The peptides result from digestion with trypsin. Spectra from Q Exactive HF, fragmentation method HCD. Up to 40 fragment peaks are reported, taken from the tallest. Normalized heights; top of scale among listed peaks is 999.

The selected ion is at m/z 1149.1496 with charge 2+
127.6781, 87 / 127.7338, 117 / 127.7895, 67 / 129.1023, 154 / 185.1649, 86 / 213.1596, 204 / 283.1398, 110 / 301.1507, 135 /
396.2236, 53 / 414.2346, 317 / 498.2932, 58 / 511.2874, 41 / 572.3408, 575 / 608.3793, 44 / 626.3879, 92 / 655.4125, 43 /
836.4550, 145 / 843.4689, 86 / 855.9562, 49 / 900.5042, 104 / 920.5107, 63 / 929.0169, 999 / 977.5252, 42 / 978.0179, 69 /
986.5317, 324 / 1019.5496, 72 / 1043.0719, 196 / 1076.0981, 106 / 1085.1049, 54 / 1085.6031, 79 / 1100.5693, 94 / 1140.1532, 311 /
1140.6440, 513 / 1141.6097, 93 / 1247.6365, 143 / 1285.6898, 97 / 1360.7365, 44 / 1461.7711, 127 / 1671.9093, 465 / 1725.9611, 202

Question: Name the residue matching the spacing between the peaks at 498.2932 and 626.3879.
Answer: Gap of 128.0947 observed, consistent with residue mass 128.0950 for lysine (K).

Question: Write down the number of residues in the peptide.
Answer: 20 amino acid residues.

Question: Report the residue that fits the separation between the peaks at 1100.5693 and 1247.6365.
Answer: The observed gap, 147.0672, agrees with the residue mass of phenylalanine (F), 147.0684.

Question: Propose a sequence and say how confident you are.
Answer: LVIN[Deamidated]GKPITIFQERDPTNIK 0.99

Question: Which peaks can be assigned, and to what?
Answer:
129.10 y1-H2O
185.16 a2
213.16 b2
301.15 int N[Deamidated]GK
414.23 int IN[Deamidated]GK
498.29 b5
572.34 y5
608.38 b6-H2O
626.39 b6
836.46 y14++
843.47 y7
900.50 y15++
920.51 y16-NH3++
929.02 y16++
977.53 y17-H2O++
978.02 y17-NH3++
986.53 y17++
1019.55 b18++
1043.07 y18++
1076.10 b19++
1100.57 y9
1140.15 p-H2O++
1140.64 p-NH3++
1247.64 y10
1461.77 y12
1671.91 y14
1725.96 b15

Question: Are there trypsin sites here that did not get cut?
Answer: 1, located after R14.